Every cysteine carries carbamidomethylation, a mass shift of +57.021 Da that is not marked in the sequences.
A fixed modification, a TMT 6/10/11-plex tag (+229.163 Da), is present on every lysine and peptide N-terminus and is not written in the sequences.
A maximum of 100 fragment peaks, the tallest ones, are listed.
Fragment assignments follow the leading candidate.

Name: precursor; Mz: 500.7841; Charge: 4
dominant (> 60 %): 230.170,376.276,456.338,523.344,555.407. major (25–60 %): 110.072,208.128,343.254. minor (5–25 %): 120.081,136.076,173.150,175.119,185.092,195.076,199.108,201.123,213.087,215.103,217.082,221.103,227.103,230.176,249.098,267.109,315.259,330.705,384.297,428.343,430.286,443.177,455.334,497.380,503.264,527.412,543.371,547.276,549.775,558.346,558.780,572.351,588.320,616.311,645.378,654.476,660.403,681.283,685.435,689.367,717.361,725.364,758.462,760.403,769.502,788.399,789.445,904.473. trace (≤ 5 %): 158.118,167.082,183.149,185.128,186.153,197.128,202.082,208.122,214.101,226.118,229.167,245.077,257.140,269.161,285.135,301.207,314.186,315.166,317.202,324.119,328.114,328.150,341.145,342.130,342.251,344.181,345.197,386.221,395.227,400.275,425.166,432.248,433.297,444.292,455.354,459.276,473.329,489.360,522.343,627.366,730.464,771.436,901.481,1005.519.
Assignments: imm(H) at 110.072, imm(F) at 120.081, int DP-CO at 185.092, int PE-CO at 199.108, int DP at 213.087, int VD at 215.103, int TD at 217.082, int PE at 227.103, whole tag at 230.170, int DE at 245.077, int EH-H2O at 249.098, int HF-CO at 257.140, int EH at 267.109, int HF at 285.135, a1 at 315.259, int DPE-H2O at 324.119, int PET at 328.150, y3^2 at 330.705, int DPE at 342.130, b1 at 343.254, y1 at 376.276, y4-H2O^2 at 386.221, y4^2 at 395.227, a2 at 428.343, int DPET at 443.177, b2 at 456.338, y6^2 at 503.264, y2 at 523.344, a3 at 527.412, b3 at 555.407, y7-H2O^2 at 558.780, y8^2 at 616.311, b4 at 654.476, y3 at 660.403, b5 at 769.502, y4-H2O at 771.436, y4 at 789.445, y5 at 904.473, y6 at 1005.519
Best hit: LLVVDPETDEHFK (0.99)
PTMs: only the fixed ones | Elemental formula: C86[13C]8H148N18[15N]2O27 | Explained intensity: 65% | Source protein: Na(+)/H(+) exchange regulatory cofactor NHE-RF2 (NHERF2, Q15599) | Protein positions: 225-237 | Organism: Homo sapiens

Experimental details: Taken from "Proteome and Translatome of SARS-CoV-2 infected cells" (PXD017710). The biological source of the sample is Homo sapiens. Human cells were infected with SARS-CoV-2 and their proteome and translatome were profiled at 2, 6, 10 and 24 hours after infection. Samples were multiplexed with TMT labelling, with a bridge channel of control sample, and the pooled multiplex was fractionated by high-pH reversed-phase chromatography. Conditions of this sample: run type: fraction series; material: cells; fraction: 3. Protease: trypsin. Fragmentation was carried out by HCD, with Q Exactive HF as the instrument.